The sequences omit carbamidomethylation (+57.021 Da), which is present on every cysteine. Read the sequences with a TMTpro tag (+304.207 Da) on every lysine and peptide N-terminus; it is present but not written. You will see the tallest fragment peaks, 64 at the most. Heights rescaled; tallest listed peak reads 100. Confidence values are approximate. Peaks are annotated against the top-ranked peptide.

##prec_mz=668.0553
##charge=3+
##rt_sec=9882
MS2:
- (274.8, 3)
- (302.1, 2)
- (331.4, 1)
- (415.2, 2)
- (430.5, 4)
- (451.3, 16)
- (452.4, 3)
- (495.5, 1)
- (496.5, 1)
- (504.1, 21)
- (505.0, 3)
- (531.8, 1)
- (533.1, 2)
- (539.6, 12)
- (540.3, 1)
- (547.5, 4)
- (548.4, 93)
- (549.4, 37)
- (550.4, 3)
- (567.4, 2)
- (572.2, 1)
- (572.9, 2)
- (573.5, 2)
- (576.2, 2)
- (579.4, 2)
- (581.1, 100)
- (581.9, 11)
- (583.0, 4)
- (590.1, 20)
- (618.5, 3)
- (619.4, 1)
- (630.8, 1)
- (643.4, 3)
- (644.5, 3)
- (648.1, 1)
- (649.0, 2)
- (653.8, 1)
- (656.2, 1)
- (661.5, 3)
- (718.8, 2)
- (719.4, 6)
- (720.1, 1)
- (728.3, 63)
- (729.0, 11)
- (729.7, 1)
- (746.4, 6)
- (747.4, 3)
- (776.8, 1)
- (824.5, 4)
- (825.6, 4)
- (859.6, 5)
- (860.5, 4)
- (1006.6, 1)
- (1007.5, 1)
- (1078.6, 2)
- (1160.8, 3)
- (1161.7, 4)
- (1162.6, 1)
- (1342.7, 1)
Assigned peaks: 451.3 = y1 +K | 548.4 = y2 +P | 274.8 = y2²⁺ | 661.5 = y3 +L | 824.5 = y4 +Y | 618.5 = b3 +EAL | 746.4 = b4 +Q | 859.6 = b5 +L | 1006.6 = b6 +M[Oxidation] | 504.1 = b6²⁺ | 539.6 = b7²⁺ +A | 590.1 = b8²⁺ +T | 728.3 = b10²⁺ +YL | 643.4 = y3-H2O | 1161.7 = b8-NH3 | 581.1 = b8-H2O²⁺ | 452.4 = y1 isotope | 549.4 = y2 isotope | 619.4 = b3 isotope | 747.4 = b4 isotope | 1162.6 = b8-NH3 isotope
First choice: EALQLM[Oxidation]ATYLPK
Reliability: 0.99
Mods: oxidation on M6 | Molecular formula: C79[13C]14H154N16[15N]4O25S | Calculated mass: 2001.1466 Da | Error: -1.3 ppm | Bonds covered: 9 of 11 | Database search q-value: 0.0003 | From protein: 26S proteasome non-ATPase regulatory subunit 1 (PSMD1, Q99460)

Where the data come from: The sample was obtained from Homo sapiens. Sample conditions: strain: HEK293T; material: cell lysate, soluble fraction after heating; treatment: thermal gradient 42-62 °C (PISA); fraction: 3. The proteins underwent trypsin digestion. Recorded with CID fragmentation (instrument: Orbitrap Eclipse). Fragment masses are of low resolution, good to about 0.5 m/z.